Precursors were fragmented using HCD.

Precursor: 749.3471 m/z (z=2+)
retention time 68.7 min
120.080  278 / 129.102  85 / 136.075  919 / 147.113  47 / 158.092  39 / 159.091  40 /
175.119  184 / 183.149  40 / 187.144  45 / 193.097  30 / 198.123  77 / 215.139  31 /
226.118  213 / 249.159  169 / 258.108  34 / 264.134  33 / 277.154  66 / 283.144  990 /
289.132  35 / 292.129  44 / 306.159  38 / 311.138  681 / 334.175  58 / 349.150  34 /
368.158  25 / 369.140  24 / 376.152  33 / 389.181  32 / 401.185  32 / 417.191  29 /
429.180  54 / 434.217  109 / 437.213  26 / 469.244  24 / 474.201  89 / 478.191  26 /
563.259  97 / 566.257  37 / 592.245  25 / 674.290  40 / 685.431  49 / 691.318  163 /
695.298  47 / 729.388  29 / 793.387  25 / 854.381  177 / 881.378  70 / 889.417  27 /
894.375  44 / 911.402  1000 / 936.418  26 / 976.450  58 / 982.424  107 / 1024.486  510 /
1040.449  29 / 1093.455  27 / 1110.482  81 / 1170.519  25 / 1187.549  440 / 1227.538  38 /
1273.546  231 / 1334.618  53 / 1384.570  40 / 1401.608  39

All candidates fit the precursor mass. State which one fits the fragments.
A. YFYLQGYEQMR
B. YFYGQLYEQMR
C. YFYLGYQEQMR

Answer: C

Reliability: confident, 99%
Assignments: y7 at 911.402; a2 at 283.144; imm(Y) at 136.075; b2 at 311.138; y8 at 1024.486; y9 at 1187.549; imm(F) at 120.080; y1 at 175.119; y6 at 854.381; int(YL-28) at 249.159; y5 at 691.318; y3 at 434.217; y4 at 563.259; b3 at 474.201; int(YL) at 277.154; int(YLG) at 334.175; y10 at 1334.618; int(YQ) at 292.129; y7-17 at 894.375; y5-17 at 674.290; y1-17 at 158.092; y2 at 306.159; y2-17 at 289.132; int(GYQ) at 349.150; int(QE) at 258.108; int(YQ-28) at 264.134; y3-17 at 417.191; int(GYQE) at 478.191; y9-17 at 1170.519